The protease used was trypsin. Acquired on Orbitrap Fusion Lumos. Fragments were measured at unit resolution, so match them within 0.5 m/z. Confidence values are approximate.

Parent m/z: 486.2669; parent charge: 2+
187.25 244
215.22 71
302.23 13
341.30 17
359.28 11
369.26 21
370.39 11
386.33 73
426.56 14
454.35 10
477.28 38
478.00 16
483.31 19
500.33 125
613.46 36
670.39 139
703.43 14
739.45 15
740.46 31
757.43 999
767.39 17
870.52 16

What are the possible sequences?
* TLSGINPNR, probability 0.99

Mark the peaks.
386.33 is y3, 500.33 is y4, 613.46 is y5, 670.39 is y6, 757.43 is y7, 215.22 is b2, 302.23 is b3, 359.28 is b4, 369.26 is y3-NH3, 739.45 is y7-H2O, 740.46 is y7-NH3, 454.35 is b5-H2O, 187.25 is a2, 477.28 is p-H2O(2+)

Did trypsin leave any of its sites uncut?
It has none.

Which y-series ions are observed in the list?
y3, y4, y5, y6 and y7.

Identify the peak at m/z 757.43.
mz=757.43; ion=y7; description=the last 7 residues (SGINPNR), charge 1+